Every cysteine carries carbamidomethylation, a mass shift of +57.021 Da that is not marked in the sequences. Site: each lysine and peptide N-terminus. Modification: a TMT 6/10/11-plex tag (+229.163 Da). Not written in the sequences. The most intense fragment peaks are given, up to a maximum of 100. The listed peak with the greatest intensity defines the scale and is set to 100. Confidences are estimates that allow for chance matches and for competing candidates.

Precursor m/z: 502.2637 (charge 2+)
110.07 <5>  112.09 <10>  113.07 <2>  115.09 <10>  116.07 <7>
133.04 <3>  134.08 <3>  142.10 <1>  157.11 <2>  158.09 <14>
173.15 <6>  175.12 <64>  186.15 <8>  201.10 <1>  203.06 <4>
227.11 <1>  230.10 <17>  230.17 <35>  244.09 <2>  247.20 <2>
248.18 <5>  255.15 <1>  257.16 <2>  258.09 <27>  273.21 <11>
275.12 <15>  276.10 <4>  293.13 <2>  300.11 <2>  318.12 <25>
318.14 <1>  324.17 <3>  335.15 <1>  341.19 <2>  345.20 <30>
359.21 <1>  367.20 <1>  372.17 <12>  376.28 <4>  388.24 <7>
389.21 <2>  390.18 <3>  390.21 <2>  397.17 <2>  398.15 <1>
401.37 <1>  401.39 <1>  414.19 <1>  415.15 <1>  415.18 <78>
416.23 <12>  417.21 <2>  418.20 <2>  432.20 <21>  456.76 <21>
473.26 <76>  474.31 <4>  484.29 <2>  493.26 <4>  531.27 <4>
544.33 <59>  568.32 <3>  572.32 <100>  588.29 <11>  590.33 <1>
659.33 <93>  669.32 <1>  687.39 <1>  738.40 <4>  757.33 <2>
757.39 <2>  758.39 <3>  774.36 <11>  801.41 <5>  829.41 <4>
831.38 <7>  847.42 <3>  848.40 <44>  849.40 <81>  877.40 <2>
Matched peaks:
mz,ion
175.12,y1
335.15,y2
432.20,y3
531.27,y4
588.29,y5
659.33,y6
345.20,b1
416.23,b2
473.26,b3
572.32,b4
829.41,b6
157.11,y1-H2O
158.09,y1-NH3
318.12,y2-NH3
414.19,y3-H2O
415.18,y3-NH3
388.24,a2
544.33,a4
801.41,a6
493.26,precursor-H2O++
230.10,int(PC-CO)
258.09,int(PC)
112.09,Imm-R-NH3
133.04,Imm-C(cam)
230.17,tag ion
Best candidate: DAGVPCR [0.99]
PTMs: only the fixed ones
Precursor mass error: +0.9 ppm
Backbone bonds with an ion: 6 of 6
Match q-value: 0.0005
Protein: Polynucleotide kinase 3'-phosphatase (Pnkp, A0A0G2JUH4)
Protein's organism: Rattus norvegicus
Measured neutral mass: 1002.513 Da
Order taken from the database: none

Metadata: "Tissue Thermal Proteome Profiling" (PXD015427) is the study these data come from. The sample derives from Rattus norvegicus. The protein sample was treated with trypsin for digestion. Which instrument and fragmentation? Q Exactive and HCD.